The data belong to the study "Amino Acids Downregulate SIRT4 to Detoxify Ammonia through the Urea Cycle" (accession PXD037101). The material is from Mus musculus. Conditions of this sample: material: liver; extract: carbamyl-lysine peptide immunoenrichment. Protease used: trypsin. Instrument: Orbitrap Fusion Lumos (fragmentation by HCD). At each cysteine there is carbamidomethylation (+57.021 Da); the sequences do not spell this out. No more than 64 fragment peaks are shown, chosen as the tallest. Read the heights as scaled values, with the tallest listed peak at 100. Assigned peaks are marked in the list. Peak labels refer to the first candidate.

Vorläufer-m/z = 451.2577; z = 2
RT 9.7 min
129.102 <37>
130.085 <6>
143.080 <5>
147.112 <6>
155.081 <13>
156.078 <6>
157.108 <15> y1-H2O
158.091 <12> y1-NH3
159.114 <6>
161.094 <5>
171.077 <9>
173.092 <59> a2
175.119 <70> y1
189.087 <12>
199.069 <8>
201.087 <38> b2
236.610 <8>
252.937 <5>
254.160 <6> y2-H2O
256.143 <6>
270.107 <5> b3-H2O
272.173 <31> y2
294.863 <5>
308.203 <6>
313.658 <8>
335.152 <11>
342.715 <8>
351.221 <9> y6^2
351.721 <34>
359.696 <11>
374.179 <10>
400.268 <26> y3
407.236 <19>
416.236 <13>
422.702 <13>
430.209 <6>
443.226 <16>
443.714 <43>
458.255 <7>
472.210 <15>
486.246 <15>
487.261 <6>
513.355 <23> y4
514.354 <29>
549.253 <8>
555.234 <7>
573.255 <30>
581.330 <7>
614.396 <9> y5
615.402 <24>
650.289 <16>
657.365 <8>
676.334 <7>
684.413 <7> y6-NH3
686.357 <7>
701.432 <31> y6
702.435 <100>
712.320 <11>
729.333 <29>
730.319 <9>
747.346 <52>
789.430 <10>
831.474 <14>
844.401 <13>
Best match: AESTIKPR (very high)
PTMs: none
Precursor error: -2.3 ppm
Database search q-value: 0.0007
Taxon: Mus musculus
Neutral mass: 900.501 Da